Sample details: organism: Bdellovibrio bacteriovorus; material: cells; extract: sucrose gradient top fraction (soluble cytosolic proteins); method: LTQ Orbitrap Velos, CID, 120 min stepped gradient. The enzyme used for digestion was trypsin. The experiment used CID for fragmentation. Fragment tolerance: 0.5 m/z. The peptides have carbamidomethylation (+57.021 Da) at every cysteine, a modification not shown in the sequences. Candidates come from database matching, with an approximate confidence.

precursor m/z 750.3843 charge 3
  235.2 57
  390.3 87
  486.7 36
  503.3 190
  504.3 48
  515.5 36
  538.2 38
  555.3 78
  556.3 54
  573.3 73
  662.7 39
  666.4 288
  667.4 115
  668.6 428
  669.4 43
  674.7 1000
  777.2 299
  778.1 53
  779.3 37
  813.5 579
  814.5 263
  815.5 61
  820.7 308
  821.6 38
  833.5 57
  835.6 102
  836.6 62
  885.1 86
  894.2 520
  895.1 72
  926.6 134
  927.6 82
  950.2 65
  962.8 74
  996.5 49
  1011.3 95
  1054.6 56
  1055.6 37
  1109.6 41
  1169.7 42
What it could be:
1. DIPHFSPPTVEGHSGNLIFGK | 99%
Calculated monoisotopic mass: 2248.1277 Da
Observed mass: 2248.131 Da
Peak assignments:
* 515.5 = y10^2
* 668.6 = y19-H2O^3
* 674.7 = y19^3
* 777.2 = y15^2
* 820.7 = y16^2
* 835.6 = y8
* 836.6 = y8 M+1
* 894.2 = y17^2
* 950.2 = b18^2
* 962.8 = y18^2
* 1011.3 = y19^2